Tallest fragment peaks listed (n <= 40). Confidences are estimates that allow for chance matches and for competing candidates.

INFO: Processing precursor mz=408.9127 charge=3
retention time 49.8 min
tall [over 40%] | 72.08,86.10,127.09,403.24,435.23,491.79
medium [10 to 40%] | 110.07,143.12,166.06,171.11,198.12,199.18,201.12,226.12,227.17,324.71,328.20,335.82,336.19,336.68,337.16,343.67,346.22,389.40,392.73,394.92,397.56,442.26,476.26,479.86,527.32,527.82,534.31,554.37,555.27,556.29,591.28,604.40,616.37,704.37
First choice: K[Carbamyl]AVVIHVPYR (85%) or [Carbamyl]-KAVVIHVPYR (5%)
Same sequence; the site is what is uncertain.
Modifications: carbamylation on K1; Monoisotopic mass: 1223.7139 Da; Intensity explained: 55%; Protein: 40S ribosomal protein S7 (L484_019950, W9R7J6); Observed mass: 1223.716 Da; Residues whose order the peaks leave open: P8-R10
Annotated peaks for the leading candidate:
403.24	parent-NH3³⁺
491.79	y8²⁺
435.23	y3
86.10	immonium L/I
72.08	immonium V
143.12	internal-AV-CO
527.82	y9²⁺ M+1
527.32	y9²⁺
110.07	immonium H
442.26	y7²⁺
171.11	internal-AV
534.31	y4
392.73	y6²⁺
346.22	b6²⁺
554.37	b5
226.12	b2-NH3

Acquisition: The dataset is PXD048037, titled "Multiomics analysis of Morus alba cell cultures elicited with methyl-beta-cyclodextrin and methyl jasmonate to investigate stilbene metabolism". The sample was taken from Morus alba. The sample: material: suspension culture cells; extract: total protein, phenol extraction, tryptic digest. Protease for the digest: trypsin. The fragmentation method was CID, and the measurements were made on 6550 iFunnel Q-TOF LC/MS.